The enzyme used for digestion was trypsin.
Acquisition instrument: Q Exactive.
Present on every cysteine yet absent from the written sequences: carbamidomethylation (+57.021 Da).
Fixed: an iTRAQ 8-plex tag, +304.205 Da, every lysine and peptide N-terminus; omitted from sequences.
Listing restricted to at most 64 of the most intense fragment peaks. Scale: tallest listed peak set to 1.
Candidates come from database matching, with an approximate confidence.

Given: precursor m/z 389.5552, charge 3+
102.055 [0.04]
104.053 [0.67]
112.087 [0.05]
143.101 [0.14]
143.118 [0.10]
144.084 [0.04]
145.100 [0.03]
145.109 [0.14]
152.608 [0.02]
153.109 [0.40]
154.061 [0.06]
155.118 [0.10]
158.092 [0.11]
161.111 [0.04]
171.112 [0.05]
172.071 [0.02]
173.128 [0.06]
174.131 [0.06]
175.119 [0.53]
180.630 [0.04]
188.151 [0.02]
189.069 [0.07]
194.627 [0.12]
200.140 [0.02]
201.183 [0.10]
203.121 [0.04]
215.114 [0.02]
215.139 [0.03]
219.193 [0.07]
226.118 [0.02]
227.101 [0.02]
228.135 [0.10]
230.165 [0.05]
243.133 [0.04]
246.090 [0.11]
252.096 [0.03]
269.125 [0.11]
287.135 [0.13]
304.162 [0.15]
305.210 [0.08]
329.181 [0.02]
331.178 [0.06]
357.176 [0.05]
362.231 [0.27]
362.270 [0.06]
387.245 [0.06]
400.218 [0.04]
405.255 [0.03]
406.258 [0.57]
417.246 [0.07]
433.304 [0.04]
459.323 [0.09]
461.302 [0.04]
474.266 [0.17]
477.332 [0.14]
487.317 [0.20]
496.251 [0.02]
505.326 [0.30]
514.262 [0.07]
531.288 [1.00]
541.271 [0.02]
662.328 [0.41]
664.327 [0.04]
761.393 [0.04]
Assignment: TVMGGLER
Match confidence: firm, 99%
Modifications: only the fixed ones; Calculated mass: 1165.6432 Da; Mass error: +0.5 ppm; Matched intensity: 68%; Bonds covered: 7 of 7; Residues whose order the peaks leave open: none
Interpreted peaks: [(175.119, "y1"), (304.162, "y2"), (417.246, "y3"), (474.266, "y4"), (531.288, "y5"), (662.328, "y6"), (761.393, "y7"), (406.258, "b1"), (505.326, "b2"), (158.092, "y1-17"), (287.135, "y2-17"), (400.218, "y3-17"), (514.262, "y5-17"), (487.317, "b2-18"), (477.332, "a2"), (143.118, "internal-GL-28"), (171.112, "internal-GL"), (189.069, "internal-MG"), (215.139, "internal-LE-28"), (228.135, "internal-GGL"), (243.133, "internal-LE"), (246.090, "internal-MGG"), (357.176, "internal-GGLE"), (102.055, "E immonium"), (104.053, "M immonium"), (112.087, "R-17 immonium"), (305.210, "cleaved tag")]